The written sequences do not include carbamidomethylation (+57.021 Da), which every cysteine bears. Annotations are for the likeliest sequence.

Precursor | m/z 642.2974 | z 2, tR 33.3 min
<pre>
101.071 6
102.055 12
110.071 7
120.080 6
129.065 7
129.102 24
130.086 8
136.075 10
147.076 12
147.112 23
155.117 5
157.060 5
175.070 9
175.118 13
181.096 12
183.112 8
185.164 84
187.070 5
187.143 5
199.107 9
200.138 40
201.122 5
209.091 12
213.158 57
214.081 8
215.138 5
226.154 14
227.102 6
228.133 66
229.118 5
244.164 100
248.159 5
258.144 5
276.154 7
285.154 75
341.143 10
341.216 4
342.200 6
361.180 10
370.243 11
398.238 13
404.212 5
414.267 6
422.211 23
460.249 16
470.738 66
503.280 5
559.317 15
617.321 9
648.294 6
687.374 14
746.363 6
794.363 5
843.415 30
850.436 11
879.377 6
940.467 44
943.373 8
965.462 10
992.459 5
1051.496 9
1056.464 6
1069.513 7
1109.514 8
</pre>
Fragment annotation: {"Imm-Q": 101.07, "Imm-Y": 136.08, "a2": 147.08, "b2-H2O": 157.06, "b2": 175.07, "y1": 175.12, "b3-H2O": 214.08, "y3": 361.18, "y4": 460.25, "y5": 559.32, "y6": 687.37, "y7": 850.44, "y8": 965.46, "y10": 1109.51}
Rank 1: SSGSDYQVVADR
How sure: fairly high, 90%
Could also be: none
Molecular formula: C52H82N16O22
Calculated monoisotopic mass: 1282.5790 Da
Precursor error: +1.0 ppm
From protein: Nucleoporin NUP53 (NUP35, A0A671TT71)
Organism: Sparus aurata
Order not fixed by the main ion series: G3-S4, A10-D11
Apparently also in the isolation window: IVEPPENVQEK/2 at m/z 641.34, with y1 147.11, b2 213.16, y2 276.15, b3 342.20, y3 404.21, y4 503.28, y5 617.32, y6 746.36, y7 843.42, y8 940.47, y9 1069.51

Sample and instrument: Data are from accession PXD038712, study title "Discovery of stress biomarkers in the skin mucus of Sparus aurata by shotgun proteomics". Species of origin: Sparus aurata. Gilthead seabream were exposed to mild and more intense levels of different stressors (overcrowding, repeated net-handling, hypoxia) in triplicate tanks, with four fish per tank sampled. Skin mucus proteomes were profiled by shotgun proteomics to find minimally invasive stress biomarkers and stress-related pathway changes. Skin mucus diluted, solubilised with DTT/EDTA buffer, cleaned up with a 2D clean-up kit, SP3 preparation, trypsin/LysC digestion; nanoLC C18 (50 cm) on Q Exactive, positive DDA top-10 HCD. The enzyme used for digestion was trypsin. Measurements were performed with Q Exactive as the instrument.